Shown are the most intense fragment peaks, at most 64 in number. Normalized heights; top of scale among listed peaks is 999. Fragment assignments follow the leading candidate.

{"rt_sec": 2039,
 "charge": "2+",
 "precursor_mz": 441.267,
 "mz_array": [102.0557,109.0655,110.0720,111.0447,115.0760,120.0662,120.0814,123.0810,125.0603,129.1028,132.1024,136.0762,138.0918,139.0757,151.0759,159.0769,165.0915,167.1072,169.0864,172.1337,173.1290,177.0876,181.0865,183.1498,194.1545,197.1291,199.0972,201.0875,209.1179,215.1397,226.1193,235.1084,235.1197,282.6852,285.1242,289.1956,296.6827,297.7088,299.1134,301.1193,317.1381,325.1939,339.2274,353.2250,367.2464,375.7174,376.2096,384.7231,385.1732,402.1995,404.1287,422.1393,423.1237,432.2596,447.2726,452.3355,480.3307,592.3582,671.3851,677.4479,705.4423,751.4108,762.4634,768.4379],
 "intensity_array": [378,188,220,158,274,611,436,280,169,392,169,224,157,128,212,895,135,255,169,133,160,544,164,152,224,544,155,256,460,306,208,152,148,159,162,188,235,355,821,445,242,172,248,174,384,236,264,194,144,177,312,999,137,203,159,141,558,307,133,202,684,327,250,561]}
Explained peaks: 120.0662: y1 +T, 177.0876: y2 +G, 402.1995: y4 +PQ, 671.3851: y6 +RI, 768.4379: y7 +P, 384.7231: y7²⁺, 367.2464: b3 +LPR, 480.3307: b4 +I, 289.1956: b5²⁺ +P, 705.4423: b6 +Q, 353.2250: b6²⁺, 762.4634: b7 +G, 102.0557: y1-H2O, 159.0769: y2-H2O, 385.1732: y4-NH3, 751.4108: y7-NH3, 375.7174: y7-H2O²⁺, 376.2096: y7-NH3²⁺, 183.1498: a2, 452.3355: a4, 677.4479: a6, 432.2596: parent-H2O²⁺, 592.3582: PRIPQ internal
Proposed peptide: LPRIPQGT
How sure: 0.99
Other possibilities: none
Modified residues: none
Backbone bonds with an ion: 7 of 7
Observed mass: 880.519 Da
Stretches of unproven order: none

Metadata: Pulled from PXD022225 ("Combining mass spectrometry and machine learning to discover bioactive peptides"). Organism: Mus musculus. The sample: material: brain; strain: C57BL/KS; genotype: Lepr db/+; health: lean control; time: age 15 weeks. No digest: the peptides were measured without adding a protease. The experiment used HCD for fragmentation.